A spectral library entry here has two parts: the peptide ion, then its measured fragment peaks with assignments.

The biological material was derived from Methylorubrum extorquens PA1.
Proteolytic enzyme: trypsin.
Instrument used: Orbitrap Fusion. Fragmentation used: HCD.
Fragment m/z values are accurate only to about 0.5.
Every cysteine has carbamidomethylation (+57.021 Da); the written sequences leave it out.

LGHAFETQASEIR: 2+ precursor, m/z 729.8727
110.23 <26> "imm H"
175.09 <24> "y1"
194.90 <37>
209.19 <32>
218.12 <21>
256.26 <25>
288.14 <31> "y2"
296.09 <25>
308.21 <100> "b3"
332.06 <21>
337.92 <21>
354.94 <19>
438.05 <22>
443.32 <19>
449.65 <38>
456.53 <29>
457.96 <56>
458.74 <18>
459.82 <23>
473.40 <19>
499.42 <30>
506.23 <28>
509.69 <31>
526.23 <34> "b5"
542.24 <20>
559.54 <61>
566.21 <19>
584.08 <28>
591.46 <19>
607.21 <19>
627.44 <21>
630.16 <33>
630.86 <45>
634.02 <25>
639.28 <21>
645.13 <51> "y11^2"
652.06 <19>
655.45 <59> "b6"
656.32 <44>
672.65 <30>
676.70 <22>
687.50 <31>
698.56 <30>
704.53 <31>
708.89 <45>
712.79 <25>
713.41 <26>
721.56 <55>
722.27 <32>
724.72 <20>
787.32 <21>
802.44 <30>
805.00 <38>
822.06 <22>
828.11 <36>
933.52 <33> "y8"
934.46 <23> "y8 M+1"
964.46 <19>
971.70 <20>
1080.60 <70> "y9"
1081.56 <90>
1082.81 <27>
1151.73 <50> "y10"
1153.57 <26> "b11-H2O"
Estimated probability: 99%

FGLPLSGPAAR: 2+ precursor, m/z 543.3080
120.21 <8>
129.24 <5>
136.12 <4>
169.05 <5>
175.18 <7> "y1"
183.16 <24>
184.17 <4>
185.15 <6>
199.22 <11>
201.19 <3>
205.19 <17> "b2"
211.17 <19>
213.24 <3>
217.13 <19>
229.16 <5> "y2-NH3"
245.13 <9>
255.15 <5>
273.06 <7>
274.17 <6>
298.18 <10>
301.23 <5>
318.12 <4> "b3"
330.17 <5>
375.59 <8>
384.75 <100> "y8^2"
392.91 <6>
414.28 <9> "y4"
415.43 <5>
425.24 <4>
441.13 <10>
442.78 <6>
457.32 <4>
471.28 <21> "y5"
500.48 <4>
501.49 <5>
502.46 <5>
512.76 <4>
527.47 <19>
558.32 <70> "y6"
559.26 <15> "y6 M+1"
560.44 <9>
572.48 <4>
574.53 <4>
575.35 <5>
585.32 <4>
603.37 <5>
620.65 <4>
621.71 <4>
631.13 <6>
635.75 <13>
636.75 <4>
642.10 <4>
659.49 <8>
671.42 <23> "y7"
674.38 <6>
692.33 <33>
693.28 <4>
705.19 <7>
736.16 <5>
765.74 <18>
766.54 <9>
768.52 <62> "y8"
769.40 <9>
825.58 <4>
Estimated probability: 99%

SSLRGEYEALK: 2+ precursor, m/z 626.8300
129.21 <56> "y1-H2O"
130.17 <42>
141.09 <14>
147.14 <91> "y1 or a2"
251.19 <15>
260.12 <28> "a3 or y2"
272.22 <11>
331.27 <30> "y3"
338.24 <18>
357.22 <21>
370.23 <16>
382.11 <20>
399.07 <11>
402.49 <20>
417.24 <16>
425.60 <27>
426.30 <12> "b4-H2O"
442.28 <12> "y4-H2O"
443.46 <16>
447.54 <11>
461.53 <49>
474.72 <23>
488.09 <15>
489.11 <18>
496.94 <64>
497.91 <19>
513.15 <17>
525.91 <16>
539.77 <21>
540.73 <12>
546.17 <11>
554.15 <44> "b10^2"
596.60 <14>
598.65 <14>
602.62 <16>
603.50 <15>
608.92 <14>
612.00 <18>
617.58 <13>
618.52 <50>
629.09 <15>
630.44 <26> "b6"
647.47 <13>
673.35 <13>
704.55 <14>
725.14 <17>
726.23 <11>
735.39 <13> "y6-NH3"
761.42 <12>
767.46 <11>
782.52 <29>
809.40 <17> "y7"
834.05 <11>
850.42 <12>
903.37 <11>
922.49 <59> "b8"
923.55 <26> "b8 M+1"
965.57 <25> "y8"
977.50 <13>
993.60 <100> "b9"
994.65 <27> "b9 M+1"
1078.64 <32> "y9"
1106.67 <100> "b10"
1107.66 <27> "b10 M+1"
Estimated probability: 99%